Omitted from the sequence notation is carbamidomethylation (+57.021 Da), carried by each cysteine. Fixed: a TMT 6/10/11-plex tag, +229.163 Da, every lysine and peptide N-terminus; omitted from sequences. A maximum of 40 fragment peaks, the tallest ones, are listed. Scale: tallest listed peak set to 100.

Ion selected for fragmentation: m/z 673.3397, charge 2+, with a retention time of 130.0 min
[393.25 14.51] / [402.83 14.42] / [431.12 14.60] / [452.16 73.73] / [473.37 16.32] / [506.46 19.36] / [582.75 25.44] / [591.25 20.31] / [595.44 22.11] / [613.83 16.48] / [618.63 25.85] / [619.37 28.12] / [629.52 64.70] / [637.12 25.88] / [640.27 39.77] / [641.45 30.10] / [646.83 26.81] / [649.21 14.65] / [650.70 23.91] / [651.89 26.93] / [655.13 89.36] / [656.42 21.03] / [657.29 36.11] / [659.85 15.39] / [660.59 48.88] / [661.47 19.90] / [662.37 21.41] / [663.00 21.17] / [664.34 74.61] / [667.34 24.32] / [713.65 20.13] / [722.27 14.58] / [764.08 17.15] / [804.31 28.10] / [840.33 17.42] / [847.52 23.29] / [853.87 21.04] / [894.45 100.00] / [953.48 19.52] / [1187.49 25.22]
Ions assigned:
mz,ion
894.45,b5
664.34,precursor-H2O++
452.16,y3
619.37,b3
591.25,a3
953.48,y7
506.46,b2
840.33,y6
393.25,b1
Sequence: YLLCDYNR
Est. probability: 0.95
PTMs: only the fixed ones; Theoretical neutral mass: 1344.6699 Da; Matched intensity: 31%; Cleavages seen: 4 of 7; Source protein: F-actin-capping protein subunit beta (Capzb, Q5XI32); Species: Rattus norvegicus; Measured neutral mass: 1344.665 Da; Residues whose order the peaks leave open: C4-D5, Y6-R8

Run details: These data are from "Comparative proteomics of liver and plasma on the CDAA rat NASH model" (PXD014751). Organism: Rattus norvegicus. Digest: trypsin. Instrument: Orbitrap Fusion Lumos; fragmentation: CID. Fragment tolerance: 0.5 m/z.